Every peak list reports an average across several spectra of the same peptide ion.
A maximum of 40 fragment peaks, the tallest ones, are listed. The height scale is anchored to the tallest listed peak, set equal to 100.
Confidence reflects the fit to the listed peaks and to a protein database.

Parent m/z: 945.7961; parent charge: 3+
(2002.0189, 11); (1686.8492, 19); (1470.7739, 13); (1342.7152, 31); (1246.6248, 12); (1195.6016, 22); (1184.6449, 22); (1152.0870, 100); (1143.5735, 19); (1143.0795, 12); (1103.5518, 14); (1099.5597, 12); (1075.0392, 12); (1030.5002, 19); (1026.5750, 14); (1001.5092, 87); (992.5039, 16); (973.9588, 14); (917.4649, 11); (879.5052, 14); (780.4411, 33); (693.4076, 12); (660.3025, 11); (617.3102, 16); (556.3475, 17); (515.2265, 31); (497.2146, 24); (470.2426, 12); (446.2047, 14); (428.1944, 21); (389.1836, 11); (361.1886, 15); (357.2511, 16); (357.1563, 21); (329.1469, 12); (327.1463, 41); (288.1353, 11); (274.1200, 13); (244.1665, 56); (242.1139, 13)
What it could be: {"ASWTSPGFPAFSEQGTGTFVSHAQLPK": "99%"}
Chemical formula: C130H187N33O39
Share of listed intensity explained: 85%
Cleavages seen: 17 of 26
From protein: Periplasmic alpha-amylase (malS, P25718)
Organism: Escherichia coli
Matched peaks: 1152.09 = y_22++; 1001.51 = y_19++; 244.17 = y_2; 327.15 = b_3-H2O; 780.44 = y_7; 515.23 = b_5-H2O; 1342.72 = y_13; 1184.64 = y_11; 1195.60 = y_23++; 428.19 = b_4-H2O; 1686.85 = y_16; 1143.57 = y_22-NH3++; 556.35 = y_5; 357.25 = y_3; 992.50 = y_19-H2O++; 617.31 = internal PGFPAF; 446.20 = b_4; 1103.55 = y_21++; 879.51 = y_8; 1026.58 = y_9; 1470.77 = y_14; 242.11 = internal SPG; 274.12 = internal SW; 693.41 = y_6; 470.24 = internal PGFPA; 1075.04 = y_20++; 1143.08 = y_22-H2O++; 2002.02 = y_19; 288.14 = internal WT; 660.30 = internal PAFSEQ; 389.18 = internal SPGF; 917.46 = y_17++

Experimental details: Sample from Escherichia coli. MS2 fragmentation method: HCD.